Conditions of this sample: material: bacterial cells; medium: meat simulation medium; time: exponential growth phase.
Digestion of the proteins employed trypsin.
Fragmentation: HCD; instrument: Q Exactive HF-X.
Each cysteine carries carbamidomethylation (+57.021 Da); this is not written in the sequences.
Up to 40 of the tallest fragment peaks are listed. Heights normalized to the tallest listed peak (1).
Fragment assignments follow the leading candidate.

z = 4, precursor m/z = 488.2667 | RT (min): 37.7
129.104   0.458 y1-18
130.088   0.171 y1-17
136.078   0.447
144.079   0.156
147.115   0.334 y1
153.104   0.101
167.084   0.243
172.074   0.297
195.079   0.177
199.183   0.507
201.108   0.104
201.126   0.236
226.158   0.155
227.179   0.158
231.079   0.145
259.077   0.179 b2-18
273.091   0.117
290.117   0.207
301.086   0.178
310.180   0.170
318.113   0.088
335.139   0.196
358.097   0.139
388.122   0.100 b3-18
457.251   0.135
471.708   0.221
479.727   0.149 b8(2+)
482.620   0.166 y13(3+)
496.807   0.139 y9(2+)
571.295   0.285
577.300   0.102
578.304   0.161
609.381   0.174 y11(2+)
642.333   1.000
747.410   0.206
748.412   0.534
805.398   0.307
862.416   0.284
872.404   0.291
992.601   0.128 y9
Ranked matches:
1. EM[Oxidation]EVPMPKPTAHQVIVK | 90%
PTMs: oxidation on M2
Chemical formula: C86H144N22O25S2
Calculated mass: 1949.0114 Da
Precursor error: +13.4 ppm
Bond coverage: 4 of 16
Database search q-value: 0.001
Neutral mass: 1949.038 Da
Order taken from the database: E1-V4, P5-M6, P7-K8, P9-V16
Looks chimeric with: NGYANFYK [z=2] - b2 at 172.074, y2 at 310.180, b3 at 335.139, y3 at 457.251, y4 at 571.295, y5 at 642.333, y6 at 805.398, y7 at 862.416